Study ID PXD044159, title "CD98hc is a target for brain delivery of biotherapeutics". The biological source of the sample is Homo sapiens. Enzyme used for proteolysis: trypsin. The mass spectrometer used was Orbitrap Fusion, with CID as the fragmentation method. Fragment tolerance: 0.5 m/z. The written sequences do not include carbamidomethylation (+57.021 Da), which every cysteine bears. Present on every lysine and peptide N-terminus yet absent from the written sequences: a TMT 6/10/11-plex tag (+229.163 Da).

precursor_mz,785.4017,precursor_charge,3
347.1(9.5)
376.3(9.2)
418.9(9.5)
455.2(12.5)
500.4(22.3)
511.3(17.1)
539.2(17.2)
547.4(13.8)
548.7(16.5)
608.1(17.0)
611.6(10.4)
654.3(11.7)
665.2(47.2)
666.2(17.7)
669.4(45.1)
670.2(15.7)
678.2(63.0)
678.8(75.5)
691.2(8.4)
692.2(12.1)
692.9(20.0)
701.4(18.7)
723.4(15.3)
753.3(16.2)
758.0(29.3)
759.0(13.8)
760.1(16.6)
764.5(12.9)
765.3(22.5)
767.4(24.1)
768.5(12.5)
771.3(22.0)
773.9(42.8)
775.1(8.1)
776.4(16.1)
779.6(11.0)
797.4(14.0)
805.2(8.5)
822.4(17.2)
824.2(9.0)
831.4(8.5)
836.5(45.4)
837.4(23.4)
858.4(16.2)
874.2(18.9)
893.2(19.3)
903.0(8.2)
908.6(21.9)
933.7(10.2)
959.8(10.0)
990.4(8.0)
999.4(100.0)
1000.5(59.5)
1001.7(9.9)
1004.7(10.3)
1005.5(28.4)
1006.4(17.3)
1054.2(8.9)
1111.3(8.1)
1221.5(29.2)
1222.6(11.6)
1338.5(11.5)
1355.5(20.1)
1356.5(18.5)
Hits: {"APLPDLYPFGTMR[+0.9840]GGGFGDR": "highly likely"}
PTMs: citrullination on R13
Precursor error: +4.4 ppm
Explained intensity: 48%
Protein: Probable ATP-dependent RNA helicase DDX17 (DDX17, Q92841)
Residues: 69-88
Taxon: Homo sapiens
Measured neutral mass: 2353.183 Da
What each peak is: b7 999.4; y13^2 678.8; b7 isotope 1000.5; y7 665.2; b6 836.5; y13-18^2 669.4; b12-18^2 758.0; b6 isotope 837.4; y13 1355.5; b14^2 or y16^2 874.2; b11^2 701.4; y13 isotope 1356.5; y7 isotope 666.2; y8 822.4; b3 511.3; y6 608.1; y14^2 760.1; b5 723.4; precursor-18^3 779.6; b17^2 1004.7; y3 347.1; y11 1111.3